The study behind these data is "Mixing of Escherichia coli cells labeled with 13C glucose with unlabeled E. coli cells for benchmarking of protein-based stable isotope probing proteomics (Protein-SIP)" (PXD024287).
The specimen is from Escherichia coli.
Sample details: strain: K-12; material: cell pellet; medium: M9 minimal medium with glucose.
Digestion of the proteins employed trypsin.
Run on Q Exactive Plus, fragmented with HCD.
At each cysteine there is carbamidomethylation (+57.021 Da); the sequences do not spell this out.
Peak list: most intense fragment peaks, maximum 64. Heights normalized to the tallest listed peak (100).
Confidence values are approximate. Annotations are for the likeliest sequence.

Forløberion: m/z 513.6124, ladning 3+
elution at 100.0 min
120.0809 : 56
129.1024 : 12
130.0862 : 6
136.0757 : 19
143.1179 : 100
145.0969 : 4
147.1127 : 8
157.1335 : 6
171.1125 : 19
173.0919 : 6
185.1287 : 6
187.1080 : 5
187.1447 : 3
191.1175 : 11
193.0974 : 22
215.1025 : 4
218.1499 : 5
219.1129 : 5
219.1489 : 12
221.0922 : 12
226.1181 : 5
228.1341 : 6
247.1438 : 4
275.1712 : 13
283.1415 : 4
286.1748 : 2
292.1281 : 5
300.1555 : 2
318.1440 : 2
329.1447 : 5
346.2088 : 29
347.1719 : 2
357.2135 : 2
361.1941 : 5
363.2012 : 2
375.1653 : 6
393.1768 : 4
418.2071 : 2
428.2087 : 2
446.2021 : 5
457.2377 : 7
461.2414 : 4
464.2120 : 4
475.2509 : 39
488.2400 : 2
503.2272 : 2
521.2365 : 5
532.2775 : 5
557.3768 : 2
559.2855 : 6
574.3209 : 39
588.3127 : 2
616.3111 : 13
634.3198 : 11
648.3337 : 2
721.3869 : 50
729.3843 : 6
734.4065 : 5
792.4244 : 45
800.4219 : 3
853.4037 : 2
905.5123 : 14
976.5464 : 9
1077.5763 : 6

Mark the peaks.
147.1127 y1, 218.1499 y2, 275.1712 y3, 346.2088 y4, 475.2509 y5, 574.3209 y6, 721.3869 y7, 361.1941 y7++, 792.4244 y8, 905.5123 y9, 976.5464 y10, 171.1125 b2, 228.1341 b3, 634.3198 b7, 129.1024 y1-H2O, 130.0862 y1-NH3, 457.2377 y5-H2O, 616.3111 b7-H2O, 800.4219 b9-H2O, 143.1179 a2, 145.0969 internal-AT-CO, 157.1335 internal-AL-CO, 173.0919 internal-AT, 185.1287 internal-AL, 191.1175 internal-AF-CO, 193.0974 internal-GY-CO, 219.1129 internal-AF, 219.1489 internal-FV-CO, 221.0922 internal-GY, 247.1438 internal-FV, 286.1748 internal-TAL, 292.1281 internal-GYA, 300.1555 internal-VEA, 329.1447 internal-EAGA, 357.2135 internal-ATAL, 393.1768 internal-GYAT, 120.0809 immonium F, 136.0757 immonium Y

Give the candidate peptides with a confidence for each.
{"GIGYATALAFVEAGAK": "99%"}

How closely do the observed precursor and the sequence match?
The theoretical value, m/z 513.6120, yields a relative error of +0.9 ppm.